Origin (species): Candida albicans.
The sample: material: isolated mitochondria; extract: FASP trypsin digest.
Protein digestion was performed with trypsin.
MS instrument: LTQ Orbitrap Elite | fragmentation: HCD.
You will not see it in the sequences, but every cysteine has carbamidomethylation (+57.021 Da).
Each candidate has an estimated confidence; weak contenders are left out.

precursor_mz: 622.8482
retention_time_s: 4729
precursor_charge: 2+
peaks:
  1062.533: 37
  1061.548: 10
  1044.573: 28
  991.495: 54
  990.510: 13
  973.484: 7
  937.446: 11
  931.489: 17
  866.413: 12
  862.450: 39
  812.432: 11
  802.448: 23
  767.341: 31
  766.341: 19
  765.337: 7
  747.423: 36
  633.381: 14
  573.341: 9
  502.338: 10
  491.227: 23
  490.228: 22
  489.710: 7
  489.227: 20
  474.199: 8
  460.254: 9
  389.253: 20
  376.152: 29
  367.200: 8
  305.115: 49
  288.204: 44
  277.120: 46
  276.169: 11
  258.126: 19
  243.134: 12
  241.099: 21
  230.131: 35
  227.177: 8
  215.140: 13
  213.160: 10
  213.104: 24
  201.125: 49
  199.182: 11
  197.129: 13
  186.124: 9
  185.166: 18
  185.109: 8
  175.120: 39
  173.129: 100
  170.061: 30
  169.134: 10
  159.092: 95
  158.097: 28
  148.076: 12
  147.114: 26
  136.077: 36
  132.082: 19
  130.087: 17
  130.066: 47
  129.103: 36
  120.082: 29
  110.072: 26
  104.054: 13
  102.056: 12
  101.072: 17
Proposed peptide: TVLETQLGDIR, probability 99%
Elemental formula: C53H93N15O19; Mass error: +3.7 ppm; Intensity explained: 23%; Cleavages seen: 7 of 10; Organism: Candida albicans; Measured neutral mass: 1243.682 Da
Matched peaks: 173.129 = a2, 201.125 = b2, 288.204 = y2, 175.120 = y1, 1044.573 = y9, 802.448 = y7, 931.489 = y8, 101.072 = immonium Q, 102.056 = immonium E, 460.254 = y4, 573.341 = y5